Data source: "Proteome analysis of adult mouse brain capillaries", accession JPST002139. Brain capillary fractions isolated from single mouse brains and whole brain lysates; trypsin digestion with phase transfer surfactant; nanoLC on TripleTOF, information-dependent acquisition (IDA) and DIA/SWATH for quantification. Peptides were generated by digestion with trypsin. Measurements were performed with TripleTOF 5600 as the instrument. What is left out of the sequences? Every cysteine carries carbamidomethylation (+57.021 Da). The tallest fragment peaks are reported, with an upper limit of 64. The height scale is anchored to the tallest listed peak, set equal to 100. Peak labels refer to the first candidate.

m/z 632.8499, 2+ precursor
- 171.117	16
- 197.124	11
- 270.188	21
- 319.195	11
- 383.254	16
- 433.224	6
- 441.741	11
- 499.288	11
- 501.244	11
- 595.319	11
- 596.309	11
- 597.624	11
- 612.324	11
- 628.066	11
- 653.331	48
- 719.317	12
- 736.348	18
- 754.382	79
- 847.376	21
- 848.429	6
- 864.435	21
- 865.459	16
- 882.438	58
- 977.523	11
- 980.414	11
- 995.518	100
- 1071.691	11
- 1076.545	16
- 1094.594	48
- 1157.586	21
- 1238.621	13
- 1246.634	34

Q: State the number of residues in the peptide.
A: Residues: 12.

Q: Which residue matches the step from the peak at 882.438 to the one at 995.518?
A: For a gap of 113.080, the match is leucine or isoleucine (L/I), with residue mass 113.084.

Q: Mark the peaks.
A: 596.309 [y5+]; 653.331 [y6+ +G]; 754.382 [y7+ +T]; 882.438 [y8+ +Q]; 995.518 [y9+ +L]; 1094.594 [y10+ +V]; 864.435 [y8-H2O+]

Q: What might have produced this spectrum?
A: AVVLQTGYNTAK
Conf.: 0.99
Other possibilities: none